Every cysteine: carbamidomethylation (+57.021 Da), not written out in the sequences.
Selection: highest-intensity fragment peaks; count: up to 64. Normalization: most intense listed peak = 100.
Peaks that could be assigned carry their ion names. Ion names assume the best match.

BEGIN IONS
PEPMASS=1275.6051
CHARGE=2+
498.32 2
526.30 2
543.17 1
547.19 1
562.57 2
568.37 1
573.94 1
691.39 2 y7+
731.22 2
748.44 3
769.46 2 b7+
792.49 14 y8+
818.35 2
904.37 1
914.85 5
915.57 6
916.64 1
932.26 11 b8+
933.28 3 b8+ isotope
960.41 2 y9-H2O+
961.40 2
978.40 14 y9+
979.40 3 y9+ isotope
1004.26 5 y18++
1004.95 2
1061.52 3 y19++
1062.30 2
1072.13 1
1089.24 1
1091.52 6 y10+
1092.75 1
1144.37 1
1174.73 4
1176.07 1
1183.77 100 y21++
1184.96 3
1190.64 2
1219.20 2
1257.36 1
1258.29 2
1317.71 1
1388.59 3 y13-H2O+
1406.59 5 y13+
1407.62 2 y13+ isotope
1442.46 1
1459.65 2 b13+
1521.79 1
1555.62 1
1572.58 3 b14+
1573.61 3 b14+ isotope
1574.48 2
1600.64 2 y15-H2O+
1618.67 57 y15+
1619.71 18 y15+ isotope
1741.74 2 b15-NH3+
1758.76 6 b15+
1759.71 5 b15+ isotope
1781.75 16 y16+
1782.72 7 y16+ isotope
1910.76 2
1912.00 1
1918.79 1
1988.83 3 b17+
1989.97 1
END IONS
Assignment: LAPFNPEYPDESVLWTESGDVGK (high)
Modified residues: none | Molecular formula: C116H168N26O39 | Intensity explained: 81% | Backbone bonds with an ion: 11 of 22 | Precursor neutral mass: 2549.196 Da | Residues the ladder does not order: L1-A2, P3-F4, P6-E7, P9-D10, E11-V13, S18-K23

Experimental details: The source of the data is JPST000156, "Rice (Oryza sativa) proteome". Species: Oryza sativa. Conditions of this sample: material: undifferentiated cultured cells; extract: tryptic digest. The proteins underwent trypsin digestion. Spectrometer: LTQ Orbitrap. Fragment m/z values are accurate only to about 0.5.